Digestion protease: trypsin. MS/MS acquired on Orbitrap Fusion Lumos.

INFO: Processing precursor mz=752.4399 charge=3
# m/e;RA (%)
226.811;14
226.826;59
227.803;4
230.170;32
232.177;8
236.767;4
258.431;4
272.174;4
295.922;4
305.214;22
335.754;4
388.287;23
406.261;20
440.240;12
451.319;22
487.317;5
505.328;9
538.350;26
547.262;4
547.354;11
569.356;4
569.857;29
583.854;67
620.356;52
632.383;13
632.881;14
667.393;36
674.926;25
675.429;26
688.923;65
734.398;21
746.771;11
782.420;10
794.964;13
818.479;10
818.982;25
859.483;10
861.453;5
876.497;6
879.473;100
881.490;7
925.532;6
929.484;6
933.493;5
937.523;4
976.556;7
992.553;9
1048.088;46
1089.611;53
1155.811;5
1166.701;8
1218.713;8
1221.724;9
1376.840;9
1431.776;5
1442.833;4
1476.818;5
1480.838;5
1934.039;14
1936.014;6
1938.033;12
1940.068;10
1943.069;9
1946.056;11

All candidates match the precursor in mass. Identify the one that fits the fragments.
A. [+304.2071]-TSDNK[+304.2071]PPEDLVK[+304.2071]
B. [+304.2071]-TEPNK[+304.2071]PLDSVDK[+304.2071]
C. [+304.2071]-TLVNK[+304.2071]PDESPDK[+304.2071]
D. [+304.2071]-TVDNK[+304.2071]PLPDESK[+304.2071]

Answer: D ([+304.2071]-TVDNK[+304.2071]PLPDESK[+304.2071]).

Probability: 99%
Fragment annotation: 305.21 tag ion, 406.26 b1, 440.24 y5 2+, 451.32 y1, 487.32 b2-H2O, 505.33 b2, 538.35 y2, 547.35 internal NK[+304.2071], 583.85 b5 2+, 620.36 b3, 632.38 b6 2+, 632.88 b6 2+ isotope, 667.39 y3, 688.92 b7 2+, 734.40 b4, 746.77 parent-NH3 3+, 782.42 y4, 794.96 b9 2+, 818.48 y9 2+, 859.48 b10 2+, 861.45 y5-H2O, 879.47 y5, 925.53 y11 2+, 992.55 y6, 1089.61 y7, 1166.70 b5, 1376.84 b7